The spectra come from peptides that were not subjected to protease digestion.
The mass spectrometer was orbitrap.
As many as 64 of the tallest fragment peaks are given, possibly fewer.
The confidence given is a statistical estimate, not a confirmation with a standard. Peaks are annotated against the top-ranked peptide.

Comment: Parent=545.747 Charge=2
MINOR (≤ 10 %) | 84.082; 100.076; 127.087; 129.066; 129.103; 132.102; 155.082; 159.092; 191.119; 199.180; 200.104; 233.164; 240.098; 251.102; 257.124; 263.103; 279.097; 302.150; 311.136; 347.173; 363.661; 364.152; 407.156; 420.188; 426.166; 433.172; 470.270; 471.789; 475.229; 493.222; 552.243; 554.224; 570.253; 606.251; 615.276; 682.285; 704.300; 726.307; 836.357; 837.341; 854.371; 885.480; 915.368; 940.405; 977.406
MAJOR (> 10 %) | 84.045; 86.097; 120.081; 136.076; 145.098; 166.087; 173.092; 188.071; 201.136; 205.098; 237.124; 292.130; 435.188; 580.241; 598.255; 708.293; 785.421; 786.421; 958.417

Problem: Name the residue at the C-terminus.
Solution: F, that is, phenylalanine.

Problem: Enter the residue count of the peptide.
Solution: 9 residues.

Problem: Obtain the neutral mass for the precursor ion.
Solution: By the relation M = (m/z − 1.00728) × 2, M is 1089.479 Da.

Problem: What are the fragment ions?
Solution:
y1 +F: 166.087
y2 +A: 237.124
b2 +AT: 173.092
b4 +FD: 435.188
b5 +Y: 598.255
b6 +Q: 726.307
b7 +Q: 854.371
y3-H2O: 347.173
y4-H2O: 475.229
b2-H2O: 155.082
b3-H2O: 302.150
b5-H2O: 580.241
b6-H2O: 708.293
b7-H2O: 836.357
b7-NH3: 837.341
a2: 145.098
a5: 570.253
internal QA: 200.104
internal DY-CO: 251.102
internal QQ: 257.124
internal FD: 263.103
internal DY: 279.097
internal YQ: 292.130
internal TFD: 364.152
internal DYQ: 407.156
internal YQQ: 420.188
internal FDY: 426.166
internal FDYQ: 554.224
Q-NH3 immonium: 84.045
F immonium: 120.081
Y immonium: 136.076

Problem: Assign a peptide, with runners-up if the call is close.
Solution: ATFDYQQAF [99%]

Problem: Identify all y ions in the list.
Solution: y1 and y2.

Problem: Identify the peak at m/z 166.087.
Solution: m/z 166.087 is labelled y1, which refers to the last residue (F), charge 1+.

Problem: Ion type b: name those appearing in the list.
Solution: b2, b4, b5, b6 and b7.

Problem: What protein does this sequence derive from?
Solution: RNA-binding protein 14 (RBM14, Q96PK6), residues 183 to 191.